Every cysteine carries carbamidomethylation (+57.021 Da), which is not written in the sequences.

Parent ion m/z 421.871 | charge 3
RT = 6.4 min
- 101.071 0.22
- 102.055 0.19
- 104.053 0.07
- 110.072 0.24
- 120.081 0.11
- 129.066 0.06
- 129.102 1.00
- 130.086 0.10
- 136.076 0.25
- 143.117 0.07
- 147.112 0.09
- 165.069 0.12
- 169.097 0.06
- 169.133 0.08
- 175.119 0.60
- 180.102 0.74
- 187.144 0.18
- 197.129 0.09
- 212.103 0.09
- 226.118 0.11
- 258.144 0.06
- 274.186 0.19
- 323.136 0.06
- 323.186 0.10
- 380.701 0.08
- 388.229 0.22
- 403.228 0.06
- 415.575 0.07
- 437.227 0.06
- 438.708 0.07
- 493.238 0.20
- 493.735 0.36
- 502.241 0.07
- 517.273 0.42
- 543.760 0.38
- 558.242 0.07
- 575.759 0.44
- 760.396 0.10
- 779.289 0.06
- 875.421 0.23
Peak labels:
ion	m/z
immonium Q	101.071
immonium E	102.055
immonium M	104.053
y1	175.119
b2-64	197.129
y2	274.186
y5^2	323.186
y6^2	380.701
y3	388.229
y8-18^2	493.238
y8-17^2	493.735
y8^2	502.241
y4	517.273
y9-64^2	543.760
y9^2	575.759
y6	760.396
y7	875.421
Match: IM(ox)QDDKENVR 0.99
Molecular formula: C50H86N16O20S | Intensity explained: 51% | Bonds covered: 9 of 9 | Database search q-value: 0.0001 | Protein match: Membrane protein (MXAN_6520, Q1CY80) | Species: Myxococcus xanthus | Neutral mass: 1262.591 Da

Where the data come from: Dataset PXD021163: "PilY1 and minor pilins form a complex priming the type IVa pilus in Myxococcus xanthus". The sample under study is from Myxococcus xanthus DK 1622. Conditions of this sample: strain: DK1622 derivative. Digest: trypsin. Which instrument? Q Exactive.